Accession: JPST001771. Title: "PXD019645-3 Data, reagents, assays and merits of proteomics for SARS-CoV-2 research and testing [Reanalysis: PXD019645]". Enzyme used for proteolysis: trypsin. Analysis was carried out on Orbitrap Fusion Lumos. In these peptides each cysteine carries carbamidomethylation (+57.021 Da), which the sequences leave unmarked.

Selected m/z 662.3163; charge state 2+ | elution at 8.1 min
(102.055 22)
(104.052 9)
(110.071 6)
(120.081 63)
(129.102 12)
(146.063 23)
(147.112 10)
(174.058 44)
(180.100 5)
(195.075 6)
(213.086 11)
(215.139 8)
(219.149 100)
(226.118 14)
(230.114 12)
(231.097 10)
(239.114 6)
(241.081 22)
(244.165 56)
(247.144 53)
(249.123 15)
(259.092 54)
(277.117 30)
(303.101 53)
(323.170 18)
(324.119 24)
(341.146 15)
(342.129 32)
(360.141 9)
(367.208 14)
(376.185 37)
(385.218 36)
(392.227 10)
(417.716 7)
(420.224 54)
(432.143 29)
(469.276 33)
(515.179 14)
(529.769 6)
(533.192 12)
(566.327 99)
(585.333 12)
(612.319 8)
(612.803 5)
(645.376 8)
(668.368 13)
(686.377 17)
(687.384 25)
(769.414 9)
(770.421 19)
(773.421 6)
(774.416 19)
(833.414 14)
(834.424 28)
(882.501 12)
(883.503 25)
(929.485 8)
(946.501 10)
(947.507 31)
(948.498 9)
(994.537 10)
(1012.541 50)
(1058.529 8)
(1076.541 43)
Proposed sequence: [Acetyl]-MEETQPPPQPK (99%)
PTMs: acetylation on the N-terminus
Molecular formula: C57H90N14O20S
Bonds covered: 8 of 10
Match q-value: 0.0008
Precursor neutral mass: 1322.618 Da
Order not fixed by the main ion series: Q5-P6, P8-Q9
Ion assignments:
| m/z | ion |
|---|---|
| 147.112 | y1 +K |
| 244.165 | y2 +P |
| 469.276 | y4 +PQ |
| 566.327 | y5 +P |
| 174.058 | b1 +[Acetyl]-M |
| 303.101 | b2 +E |
| 432.143 | b3 +E |
| 533.192 | b4 +T |
| 129.102 | y1-H2O |
| 774.416 | y7-NH3 |
| 515.179 | b4-H2O |
| 146.063 | a1 |
| 323.170 | QPP internal |
| 342.129 | EET-H2O internal |
| 360.141 | EET internal |
| 420.224 | QPPP internal |
| 102.055 | immonium E |
| 104.052 | immonium M |